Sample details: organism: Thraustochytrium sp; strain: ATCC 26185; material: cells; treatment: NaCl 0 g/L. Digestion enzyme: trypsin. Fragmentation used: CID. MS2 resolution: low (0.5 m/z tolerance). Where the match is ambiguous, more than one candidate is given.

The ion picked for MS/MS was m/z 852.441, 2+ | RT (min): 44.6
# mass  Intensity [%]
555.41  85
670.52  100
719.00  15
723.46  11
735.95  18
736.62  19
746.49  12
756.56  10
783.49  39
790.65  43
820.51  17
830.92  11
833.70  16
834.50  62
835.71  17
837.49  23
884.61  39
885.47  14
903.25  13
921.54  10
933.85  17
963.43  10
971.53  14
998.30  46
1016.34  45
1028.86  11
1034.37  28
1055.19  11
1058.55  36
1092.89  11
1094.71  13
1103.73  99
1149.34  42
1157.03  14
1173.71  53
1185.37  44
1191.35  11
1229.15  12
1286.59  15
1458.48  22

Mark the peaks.
555.41 (y5), 670.52 (y6 +D), 783.49 (y7 +I), 884.61 (y8 +T), 971.53 (y9 +S), 1058.55 (y10 +S), 1173.71 (y11 +D), 1286.59 (y12 +I), 820.51 (b8), 921.54 (b9 +T), 1034.37 (b10 +I), 1149.34 (b11 +D), 885.47 (y8 isotope)

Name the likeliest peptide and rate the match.
GSLC(cam)IDSSTIDPIVAR (almost certain, 99%)

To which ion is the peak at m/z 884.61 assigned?
The peak at m/z 884.61 is assigned to y8, which represents the last 8 residues (TIDPIVAR), charge 1+.

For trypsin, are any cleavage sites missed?
No missed sites.